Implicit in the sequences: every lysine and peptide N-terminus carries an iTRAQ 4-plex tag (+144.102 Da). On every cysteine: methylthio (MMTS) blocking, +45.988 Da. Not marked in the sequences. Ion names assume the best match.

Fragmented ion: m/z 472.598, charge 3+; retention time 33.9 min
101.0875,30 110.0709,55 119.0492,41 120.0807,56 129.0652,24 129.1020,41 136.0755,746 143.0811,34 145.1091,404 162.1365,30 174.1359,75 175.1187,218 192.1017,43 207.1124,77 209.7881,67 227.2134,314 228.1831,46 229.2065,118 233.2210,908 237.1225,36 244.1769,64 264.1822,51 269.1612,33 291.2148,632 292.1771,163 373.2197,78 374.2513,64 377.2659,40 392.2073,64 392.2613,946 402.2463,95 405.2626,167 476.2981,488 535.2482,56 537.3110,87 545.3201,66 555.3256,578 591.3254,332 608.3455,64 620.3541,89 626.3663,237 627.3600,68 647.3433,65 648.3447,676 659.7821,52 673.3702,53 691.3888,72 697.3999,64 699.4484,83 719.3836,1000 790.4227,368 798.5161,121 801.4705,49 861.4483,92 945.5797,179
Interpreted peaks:
| m/z | ion |
|---|---|
| 719.38 | b6+ |
| 392.26 | y2+ |
| 136.08 | Imm-Y |
| 648.34 | b5+ |
| 291.21 | y1+ |
| 555.33 | y3+ |
| 476.30 | b3+ |
| 145.11 | whole tag |
| 790.42 | b7+ |
| 591.33 | b4+ |
| 626.37 | y4+ |
| 405.26 | b2+ |
| 292.18 | b1+ |
| 620.35 | a5+ |
| 537.31 | y3-H2O+ |
| 691.39 | a6+ |
| 697.40 | y5+ |
| 374.25 | y2-H2O+ |
| 608.35 | y4-H2O+ |
| 120.08 | Imm-F |
| 264.18 | a1+ |
| 377.27 | a2+ |
| 143.08 | AA internal |
| 269.16 | y3-H2O++ |
| 129.07 | GA internal |
Candidate: FLADGAAAYTK
ID confidence: almost certain
Molecular formula: C60[13C]6H102N14[15N]2O18
Explained intensity: 69%
Measured neutral mass: 1414.772 Da

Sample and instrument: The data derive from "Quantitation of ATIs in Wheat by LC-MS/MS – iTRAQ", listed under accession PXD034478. The study's record names Triticum aestivum and Triticum turgidum subsp. durum. The sample: material: wholemeal flour (grain); extract: total extractable protein (50% 1-propanol, Tris-HCl, DTT), tryptic peptides; itraq mix: control cultivar (114, 116) and ATI-silenced line (115, 117). Proteins were proteolysed with trypsin. The peptides were measured on Q Exactive HF.